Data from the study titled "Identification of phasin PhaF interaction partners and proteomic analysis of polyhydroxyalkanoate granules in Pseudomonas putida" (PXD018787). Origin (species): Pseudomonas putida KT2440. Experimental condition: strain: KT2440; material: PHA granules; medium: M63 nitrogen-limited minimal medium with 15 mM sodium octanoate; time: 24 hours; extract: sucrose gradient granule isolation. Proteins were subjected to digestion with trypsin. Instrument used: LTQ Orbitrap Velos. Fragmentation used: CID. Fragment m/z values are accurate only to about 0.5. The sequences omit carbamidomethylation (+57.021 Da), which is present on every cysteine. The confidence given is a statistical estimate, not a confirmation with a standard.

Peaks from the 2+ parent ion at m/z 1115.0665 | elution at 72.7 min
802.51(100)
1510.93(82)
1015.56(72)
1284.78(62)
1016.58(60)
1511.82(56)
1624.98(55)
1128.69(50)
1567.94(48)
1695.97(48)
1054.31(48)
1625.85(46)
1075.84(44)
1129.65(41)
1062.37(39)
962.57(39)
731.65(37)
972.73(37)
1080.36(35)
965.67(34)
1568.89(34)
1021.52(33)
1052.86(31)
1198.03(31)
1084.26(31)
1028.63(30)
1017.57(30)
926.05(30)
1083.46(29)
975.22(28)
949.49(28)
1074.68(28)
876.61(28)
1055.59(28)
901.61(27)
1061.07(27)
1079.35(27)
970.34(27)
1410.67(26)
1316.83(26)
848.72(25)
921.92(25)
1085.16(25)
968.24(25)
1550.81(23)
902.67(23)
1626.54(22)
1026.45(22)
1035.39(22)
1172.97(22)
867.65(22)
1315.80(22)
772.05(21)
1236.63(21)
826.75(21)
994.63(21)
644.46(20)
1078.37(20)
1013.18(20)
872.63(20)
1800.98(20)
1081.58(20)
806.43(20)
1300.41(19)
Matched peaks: y6+ at 731.65 | y7+ at 802.51 | y8+ at 901.61 | y9+ at 1015.56 | y10+ at 1128.69 | y12+ at 1284.78 | y14+ at 1510.93 | y15+ at 1567.94 | y16+ at 1624.98 | y17+ at 1695.97 | y17++ at 848.72 | y20-H2O++ at 975.22 | b7-H2O+ at 644.46 | b15-NH3+ at 1410.67 | y10+ M+1 at 1129.65 | y14+ M+1 at 1511.82 | y15+ M+1 at 1568.89 | y16+ M+1 at 1625.85
Best hit: FDLGTAGGPEGVLNVADQLIDK
Conf.: strong, 90%
Modifications: none
Elemental formula: C98H157N25O34
Calculated monoisotopic mass: 2228.1325 Da
Error: -6.3 ppm
Matched intensity: 40%
Backbone bonds with an ion: 10 of 21
Protein: Thiol:disulfide interchange protein (dsbA, Q88RK2)
Protein positions: 184-205
Observed mass: 2228.118 Da
Order taken from the database: F1-T5, P9-E10, G11-V12, D17-K22